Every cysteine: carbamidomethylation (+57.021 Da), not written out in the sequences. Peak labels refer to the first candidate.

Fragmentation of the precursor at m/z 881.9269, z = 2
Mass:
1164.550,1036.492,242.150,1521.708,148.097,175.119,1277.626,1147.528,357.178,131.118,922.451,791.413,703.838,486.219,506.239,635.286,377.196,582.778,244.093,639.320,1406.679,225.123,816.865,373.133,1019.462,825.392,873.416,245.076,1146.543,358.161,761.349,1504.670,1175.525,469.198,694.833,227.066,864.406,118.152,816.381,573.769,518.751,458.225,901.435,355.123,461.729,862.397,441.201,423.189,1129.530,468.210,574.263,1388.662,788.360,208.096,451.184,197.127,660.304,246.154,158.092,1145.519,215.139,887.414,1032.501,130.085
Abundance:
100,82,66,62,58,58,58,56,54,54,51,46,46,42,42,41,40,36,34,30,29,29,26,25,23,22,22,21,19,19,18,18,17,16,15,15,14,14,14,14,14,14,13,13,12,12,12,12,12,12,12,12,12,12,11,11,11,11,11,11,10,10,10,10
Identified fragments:
158.092  y1-17
175.119  y1
225.123  b2-17
227.066  internal-DE-18
242.150  b2
244.093  internal-QD
245.076  internal-DE
246.154  y2
355.123  internal-QDE-18
357.178  b3
358.161  internal-DEI
373.133  internal-QDE
377.196  y3
458.225  a4
461.729  y7(2+)
468.210  b4-18
469.198  b4-17
486.219  b4
506.239  y4
518.751  y8(2+)
573.769  y9-18(2+)
574.263  y9-17(2+)
582.778  y9(2+)
635.286  y5
639.320  y10(2+)
694.833  y11-18(2+)
703.838  y11(2+)
761.349  y12(2+)
791.413  y6
816.381  y13-18(2+)
816.865  y13-17(2+)
825.392  y13(2+)
873.416  prec-17(2+)
922.451  y7
1019.462  y8-17
1036.492  y8
1146.543  y9-18
1147.528  y9-17
1164.550  y9
1277.626  y10
1388.662  y11-18
1406.679  y11
1504.670  y12-17
1521.708  y12
Shortlist:
1. LQDEIQNMK[Dimethyl]EEMAR, highly likely
Modified residues: dimethylation on K9; Molecular formula: C72H123N21O26S2; Monoisotopic mass: 1761.8390 Da; Mass error: +0.2 ppm; Bond coverage: 13 of 13; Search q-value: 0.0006; Source protein: Vimentin (Vim, P20152); Taxon: Mus musculus; Residues whose order the peaks leave open: none

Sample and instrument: Species sampled: Mus musculus. Sample conditions: strain: C57BL/6; material: primary cortical neurons (embryonic, 7 days in vitro); medium: neurobasal medium with B27; extract: N-terminal peptide enrichment (TAILS); fraction: fraction 1. The peptides result from digestion with trypsin. Fragment spectra were generated by HCD and measured on LTQ Orbitrap.